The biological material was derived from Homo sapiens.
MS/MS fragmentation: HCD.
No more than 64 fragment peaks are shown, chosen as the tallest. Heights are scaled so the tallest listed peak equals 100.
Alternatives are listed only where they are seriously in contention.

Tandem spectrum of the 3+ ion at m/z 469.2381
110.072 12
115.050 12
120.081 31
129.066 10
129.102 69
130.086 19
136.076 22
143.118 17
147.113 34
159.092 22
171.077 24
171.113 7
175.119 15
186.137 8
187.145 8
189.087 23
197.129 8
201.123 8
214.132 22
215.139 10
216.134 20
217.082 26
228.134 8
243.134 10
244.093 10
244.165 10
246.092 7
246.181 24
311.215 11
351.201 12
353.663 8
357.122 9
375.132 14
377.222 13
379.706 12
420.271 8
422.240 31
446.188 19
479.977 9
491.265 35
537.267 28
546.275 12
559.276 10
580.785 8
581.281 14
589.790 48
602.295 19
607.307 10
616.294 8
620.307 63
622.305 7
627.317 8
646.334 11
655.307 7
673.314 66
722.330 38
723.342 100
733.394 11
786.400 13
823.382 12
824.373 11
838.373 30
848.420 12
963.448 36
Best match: GGLSKDDIENMVK, probability 0.99
PTMs: none
Formula: C58H100N16O22S
Precursor error: +0.4 ppm
Intensity explained: 48%
Cleavages seen: 11 of 12
Protein match: Stress-70 protein, mitochondrial (HSPA9, P38646)
Protein positions: 551-563
Protein's organism: Homo sapiens
Precursor neutral mass: 1404.692 Da
Order taken from the database: none
Matched peaks: {"b2+": 115.050, "y1-H2O+": 129.102, "y1-NH3+": 130.086, "y1+": 147.113, "b3+": 228.134, "y2+": 246.181, "internal ENM-H2O": 357.122, "internal ENM": 375.132, "y3+": 377.222, "internal SKDD": 446.188, "y4+": 491.265, "y9-H2O++": 537.267, "y9++": 546.275, "y10-H2O++": 580.785, "y10-NH3++": 581.281, "y10++": 589.790, "y5-H2O+": 602.295, "y5+": 620.307, "y11++": 646.334, "b7-H2O+": 655.307, "b7+": 673.314, "y6+": 733.394, "b8+": 786.400, "y7+": 848.420, "y8+": 963.448}